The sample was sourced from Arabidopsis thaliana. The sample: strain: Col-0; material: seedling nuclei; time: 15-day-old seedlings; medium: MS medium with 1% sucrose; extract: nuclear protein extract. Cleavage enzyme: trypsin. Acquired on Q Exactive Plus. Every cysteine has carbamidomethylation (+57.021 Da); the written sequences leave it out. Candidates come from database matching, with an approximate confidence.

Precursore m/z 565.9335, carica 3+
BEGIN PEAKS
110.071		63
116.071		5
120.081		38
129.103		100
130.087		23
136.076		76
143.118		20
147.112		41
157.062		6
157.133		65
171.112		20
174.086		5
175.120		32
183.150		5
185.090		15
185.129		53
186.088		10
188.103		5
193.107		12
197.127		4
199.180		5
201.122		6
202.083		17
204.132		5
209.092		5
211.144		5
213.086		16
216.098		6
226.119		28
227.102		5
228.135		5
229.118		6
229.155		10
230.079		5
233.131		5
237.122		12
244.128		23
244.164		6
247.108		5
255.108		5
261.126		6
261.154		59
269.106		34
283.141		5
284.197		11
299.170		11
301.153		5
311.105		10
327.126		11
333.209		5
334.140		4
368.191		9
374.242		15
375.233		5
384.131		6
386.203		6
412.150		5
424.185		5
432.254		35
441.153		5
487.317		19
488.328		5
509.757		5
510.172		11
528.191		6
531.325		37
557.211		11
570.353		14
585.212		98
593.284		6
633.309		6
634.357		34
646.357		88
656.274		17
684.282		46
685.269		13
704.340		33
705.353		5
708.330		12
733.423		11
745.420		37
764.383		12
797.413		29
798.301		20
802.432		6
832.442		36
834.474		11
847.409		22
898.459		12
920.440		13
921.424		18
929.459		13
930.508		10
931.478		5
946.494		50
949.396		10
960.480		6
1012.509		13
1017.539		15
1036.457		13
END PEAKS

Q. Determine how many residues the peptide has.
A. Length: 15 residues.

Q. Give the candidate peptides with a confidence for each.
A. HMDGSGVNTYM(+15.99)LINK - confident

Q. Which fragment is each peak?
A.
147.112  y1
261.154  y2
374.242  y3
487.317  y4
244.164  y4(2+)
634.357  y5
797.413  y6
898.459  y7
1012.509  y8
269.106  b2
384.131  b3
441.153  b4
528.191  b5
585.212  b6
684.282  b7
129.103  y1-H2O
130.087  y1-NH3
244.128  y2-NH3
733.423  y6-CH4SO
834.474  y7-CH4SO
510.172  b5-H2O
557.211  a6
656.274  a7
202.083  internal-GSG
412.150  internal-TYM(+15.99)
424.185  internal-YM(+15.99)L
110.071  imm H
136.076  imm Y

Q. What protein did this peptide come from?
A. Catalase-2 (CAT2, P25819), residues 201 to 215; it is shared, with other genes numbering 3.